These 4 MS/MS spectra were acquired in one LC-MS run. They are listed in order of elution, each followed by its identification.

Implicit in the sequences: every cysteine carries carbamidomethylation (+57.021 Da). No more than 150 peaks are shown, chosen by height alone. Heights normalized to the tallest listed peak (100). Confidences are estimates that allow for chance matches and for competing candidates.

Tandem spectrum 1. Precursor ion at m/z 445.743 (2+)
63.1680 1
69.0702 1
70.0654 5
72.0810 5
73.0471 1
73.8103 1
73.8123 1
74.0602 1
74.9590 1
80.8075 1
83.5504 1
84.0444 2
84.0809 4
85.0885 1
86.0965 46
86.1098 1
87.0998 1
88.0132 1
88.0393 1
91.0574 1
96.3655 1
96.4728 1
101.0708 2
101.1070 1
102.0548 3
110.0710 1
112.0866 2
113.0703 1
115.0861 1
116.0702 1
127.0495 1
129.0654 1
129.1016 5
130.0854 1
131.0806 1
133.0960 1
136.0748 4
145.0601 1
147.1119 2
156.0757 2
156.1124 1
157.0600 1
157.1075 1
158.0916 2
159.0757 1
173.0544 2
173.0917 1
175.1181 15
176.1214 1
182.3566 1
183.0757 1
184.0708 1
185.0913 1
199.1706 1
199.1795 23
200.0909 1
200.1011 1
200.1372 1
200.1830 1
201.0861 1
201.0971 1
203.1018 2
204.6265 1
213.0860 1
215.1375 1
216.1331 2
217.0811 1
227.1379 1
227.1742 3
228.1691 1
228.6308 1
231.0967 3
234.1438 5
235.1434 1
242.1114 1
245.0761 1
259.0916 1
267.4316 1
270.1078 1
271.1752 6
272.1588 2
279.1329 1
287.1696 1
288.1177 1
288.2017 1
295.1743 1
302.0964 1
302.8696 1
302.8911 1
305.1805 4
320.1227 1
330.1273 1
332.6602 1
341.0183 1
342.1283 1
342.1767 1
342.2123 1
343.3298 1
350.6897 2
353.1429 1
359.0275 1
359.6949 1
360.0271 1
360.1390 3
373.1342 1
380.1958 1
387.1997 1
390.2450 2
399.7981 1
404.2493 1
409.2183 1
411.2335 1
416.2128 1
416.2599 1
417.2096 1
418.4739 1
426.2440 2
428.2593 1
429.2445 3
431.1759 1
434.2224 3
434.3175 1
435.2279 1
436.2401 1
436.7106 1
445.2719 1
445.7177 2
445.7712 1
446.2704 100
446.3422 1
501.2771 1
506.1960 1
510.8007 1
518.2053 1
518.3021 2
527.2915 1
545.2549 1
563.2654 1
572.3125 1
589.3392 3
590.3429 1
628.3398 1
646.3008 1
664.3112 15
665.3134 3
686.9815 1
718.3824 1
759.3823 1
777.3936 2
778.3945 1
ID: LITEEASK, secure
Modified residues: none | Theoretical neutral mass: 889.4757 Da
Interpreted peaks: 86.0965 -> immonium L/I, 199.1795 -> a2, 664.3112 -> y6, 234.1438 -> y2, 129.1016 -> y1-H2O, 84.0809 -> immonium K-NH3, 305.1805 -> y3, 665.3134 -> y6 13C, 434.2224 -> y4, 227.1742 -> b2, 102.0548 -> immonium E, 231.0967 -> internal-TE, 360.1390 -> internal-TEE, 147.1119 -> y1, 203.1018 -> internal-TE-CO, 777.3936 -> y7, 216.1331 -> y2-H2O, 84.0444 -> immonium E-H2O, 159.0757 -> internal-AS, 416.2128 -> y4-H2O, 563.2654 -> y5, 87.0998 -> immonium L/I 13C, 431.1759 -> internal-TEEA, 646.3008 -> y6-H2O, 74.0602 -> immonium T, 201.0861 -> internal-EA, 130.0854 -> y1-NH3, 342.1283 -> internal-TEE-H2O, 259.0916 -> internal-EE, 213.0860 -> internal-TE-H2O, 183.0757 -> internal-EA-H2O, 215.1375 -> internal-IT, 380.1958 -> y7-H2O²⁺, 288.1177 -> internal-EAS, 287.1696 -> y3-H2O, 131.0806 -> internal-AS-CO, 173.0917 -> internal-EA-CO, 759.3823 -> y7-H2O, 270.1078 -> internal-EAS-H2O, 332.6602 -> y6²⁺, 778.3945 -> y7 13C, 545.2549 -> y5-H2O, 435.2279 -> y4 13C, 330.1273 -> internal-EEA, 101.1070 -> immonium K

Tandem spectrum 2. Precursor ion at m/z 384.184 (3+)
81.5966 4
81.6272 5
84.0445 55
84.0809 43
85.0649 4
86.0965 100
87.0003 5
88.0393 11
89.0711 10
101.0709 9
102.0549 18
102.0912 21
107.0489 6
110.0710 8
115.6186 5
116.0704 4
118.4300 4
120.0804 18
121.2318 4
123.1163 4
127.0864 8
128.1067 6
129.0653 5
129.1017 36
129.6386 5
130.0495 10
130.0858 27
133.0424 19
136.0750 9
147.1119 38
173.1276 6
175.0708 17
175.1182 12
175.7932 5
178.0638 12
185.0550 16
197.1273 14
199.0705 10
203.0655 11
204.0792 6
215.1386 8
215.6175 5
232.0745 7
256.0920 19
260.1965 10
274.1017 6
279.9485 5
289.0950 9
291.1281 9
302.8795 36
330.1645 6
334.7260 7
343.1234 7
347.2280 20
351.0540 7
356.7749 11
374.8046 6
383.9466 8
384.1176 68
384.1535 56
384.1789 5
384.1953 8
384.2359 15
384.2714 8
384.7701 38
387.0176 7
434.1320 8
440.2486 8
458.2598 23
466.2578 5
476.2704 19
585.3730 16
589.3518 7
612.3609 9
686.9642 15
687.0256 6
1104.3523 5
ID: DSACQLESLK, secure
Modified residues: only the fixed ones | Theoretical neutral mass: 1149.5336 Da
Interpreted peaks: 86.0965 -> immonium L/I, 84.0445 -> immonium E-H2O, 84.0809 -> immonium K-NH3, 147.1119 -> y1, 129.1017 -> y1-H2O, 130.0858 -> y1-NH3, 458.2598 -> y4-H2O, 347.2280 -> y3, 133.0424 -> immonium C(cam), 476.2704 -> y4, 256.0920 -> b3-H2O, 102.0549 -> immonium E, 175.0708 -> a2, 185.0550 -> b2-H2O, 88.0393 -> a1, 203.0655 -> b2, 260.1965 -> y2, 101.0709 -> immonium Q, 434.1320 -> b4, 589.3518 -> y5, 330.1645 -> internal-LES, 274.1017 -> b3

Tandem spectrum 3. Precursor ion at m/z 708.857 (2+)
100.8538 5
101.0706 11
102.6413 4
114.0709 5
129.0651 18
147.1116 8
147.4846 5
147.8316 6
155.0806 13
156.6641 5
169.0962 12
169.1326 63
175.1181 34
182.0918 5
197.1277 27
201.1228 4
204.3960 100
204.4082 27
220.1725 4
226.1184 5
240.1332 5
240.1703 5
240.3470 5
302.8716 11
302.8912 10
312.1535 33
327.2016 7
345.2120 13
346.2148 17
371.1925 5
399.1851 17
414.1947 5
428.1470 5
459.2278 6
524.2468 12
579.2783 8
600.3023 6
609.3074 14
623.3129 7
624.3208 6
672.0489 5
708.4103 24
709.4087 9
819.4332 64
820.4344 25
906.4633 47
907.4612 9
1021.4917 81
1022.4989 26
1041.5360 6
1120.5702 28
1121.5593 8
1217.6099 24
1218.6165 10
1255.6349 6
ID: GAAPVDSPVVYADR, secure
Modified residues: none | Theoretical neutral mass: 1415.7045 Da
Interpreted peaks: 1021.4917 -> y9, 819.4332 -> y7, 169.1326 -> internal-PV-CO, 906.4633 -> y8, 175.1181 -> y1, 312.1535 -> internal-PVD, 197.1277 -> internal-PV, 1022.4989 -> y9 13C, 820.4344 -> y7 13C, 1217.6099 -> y11, 129.0651 -> b2, 399.1851 -> internal-PVDS, 609.3074 -> y11²⁺, 169.0962 -> internal-AP, 524.2468 -> y4, 101.0706 -> a2, 1218.6165 -> y11 13C, 907.4612 -> y8 13C, 623.3129 -> y5, 624.3208 -> y5 13C, 600.3023 -> y11-H2O²⁺, 240.1332 -> internal-AAP, 182.0918 -> b3-H2O

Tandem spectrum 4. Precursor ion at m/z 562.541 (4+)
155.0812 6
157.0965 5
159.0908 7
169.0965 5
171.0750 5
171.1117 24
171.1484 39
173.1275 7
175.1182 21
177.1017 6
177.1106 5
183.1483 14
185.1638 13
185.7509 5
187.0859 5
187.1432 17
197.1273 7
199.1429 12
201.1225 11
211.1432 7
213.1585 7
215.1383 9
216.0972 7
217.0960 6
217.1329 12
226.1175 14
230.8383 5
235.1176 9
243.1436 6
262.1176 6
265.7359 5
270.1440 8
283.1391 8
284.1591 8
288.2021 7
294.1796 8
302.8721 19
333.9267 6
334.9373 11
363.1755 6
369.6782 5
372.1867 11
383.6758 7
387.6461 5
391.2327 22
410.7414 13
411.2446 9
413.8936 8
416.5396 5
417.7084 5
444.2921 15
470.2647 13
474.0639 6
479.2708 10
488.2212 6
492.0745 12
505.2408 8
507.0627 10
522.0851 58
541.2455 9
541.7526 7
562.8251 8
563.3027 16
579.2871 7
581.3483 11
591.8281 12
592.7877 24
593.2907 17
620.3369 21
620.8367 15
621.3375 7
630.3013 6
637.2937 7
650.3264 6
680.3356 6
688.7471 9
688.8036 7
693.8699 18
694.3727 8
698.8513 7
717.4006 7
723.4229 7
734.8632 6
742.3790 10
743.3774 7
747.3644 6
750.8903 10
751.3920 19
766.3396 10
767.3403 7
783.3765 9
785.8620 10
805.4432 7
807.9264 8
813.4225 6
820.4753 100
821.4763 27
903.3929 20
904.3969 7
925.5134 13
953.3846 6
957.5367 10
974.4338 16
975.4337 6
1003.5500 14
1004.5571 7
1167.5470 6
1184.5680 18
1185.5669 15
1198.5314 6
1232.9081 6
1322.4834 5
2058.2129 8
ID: AVTNM[+15.9949]TLNFGPQHPAAHGVLR, secure
Modified residues: oxidation on M5 | Theoretical neutral mass: 2246.1379 Da
Interpreted peaks: 820.4753 -> y8, 821.4763 -> y8 13C, 171.1117 -> b2, 620.3369 -> y12²⁺, 175.1182 -> y1, 693.8699 -> y13²⁺, 444.2921 -> y4, 620.8367 -> y12²⁺ 13C, 410.7414 -> y8²⁺, 591.8281 -> y11²⁺, 581.3483 -> y5, 742.3790 -> y14-NH3²⁺, 479.2708 -> y9²⁺, 957.5367 -> y9, 750.8903 -> y14²⁺, 411.2446 -> y8²⁺ 13C, 694.3727 -> y13²⁺ 13C, 413.8936 -> y12³⁺, 283.1391 -> internal-GPQ, 621.3375 -> y12²⁺ 13C2, 288.2021 -> y2, 723.4229 -> y7, 747.3644 -> b7, 363.1755 -> internal-PQH

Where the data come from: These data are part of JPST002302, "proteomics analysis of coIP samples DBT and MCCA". Organism of origin: Mus musculus. Co-immunoprecipitation proteomics from mouse hearts to examine interaction partners of BCKDH complex component DBT and of MCCA in wild type versus mitolnc-deficient mice. Specific antibody pull-downs are compared with IgG control pull-downs, with three biological replicates per group, each analysed as several runs. The sample: genotype: wild type; treatment: anti-DBT antibody pull-down. Proteins were digested with trypsin. Peptides were fragmented with HCD and the spectra were recorded on Q Exactive.